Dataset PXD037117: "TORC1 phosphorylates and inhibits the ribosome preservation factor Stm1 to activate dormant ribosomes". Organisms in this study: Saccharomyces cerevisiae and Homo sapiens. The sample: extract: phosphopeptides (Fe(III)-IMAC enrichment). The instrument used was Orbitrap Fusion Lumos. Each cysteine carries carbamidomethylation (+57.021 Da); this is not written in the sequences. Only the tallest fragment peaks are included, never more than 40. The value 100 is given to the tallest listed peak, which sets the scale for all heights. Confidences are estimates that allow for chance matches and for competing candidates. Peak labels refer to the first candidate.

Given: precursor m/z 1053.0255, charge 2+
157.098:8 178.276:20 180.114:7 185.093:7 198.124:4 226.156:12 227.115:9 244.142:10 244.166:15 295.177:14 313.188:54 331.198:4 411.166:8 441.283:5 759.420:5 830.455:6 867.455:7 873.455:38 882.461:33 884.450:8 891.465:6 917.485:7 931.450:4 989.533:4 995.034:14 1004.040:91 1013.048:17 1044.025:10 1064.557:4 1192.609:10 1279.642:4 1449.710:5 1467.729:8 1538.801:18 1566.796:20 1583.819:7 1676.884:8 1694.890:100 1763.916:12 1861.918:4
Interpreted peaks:
- 244.166: y2 +PK
- 411.166: y3 +S[+79.9663]
- 244.142: b2 +SR
- 759.420: b7
- 830.455: b8 +A
- 917.485: b9 +S
- 1064.557: b10 +F
- 1192.609: b11 +Q
- 1279.642: b12 +S
- 1467.729: b14 +TS
- 1566.796: b15 +V
- 1694.890: b16 +K
- 931.450: b17²⁺ +S[+79.9663]
- 226.156: y2-H2O
- 441.283: y4-H3PO4
- 227.115: b2-NH3
- 1449.710: b14-H2O
- 1676.884: b16-H2O
- 1763.916: b17-H3PO4
- 882.461: b17-H3PO4²⁺
- 1538.801: a15
- 1004.040: parent-H3PO4²⁺
- 1044.025: parent-H2O²⁺
Hits:
* SRPFTVAASFQSTSVKS[+79.9663]PK, secure
Precursor error: +0.5 ppm; Observed mass: 2104.036 Da; Residues the ladder does not order: S1-R2, P3-A7, T13-S14, P18-K19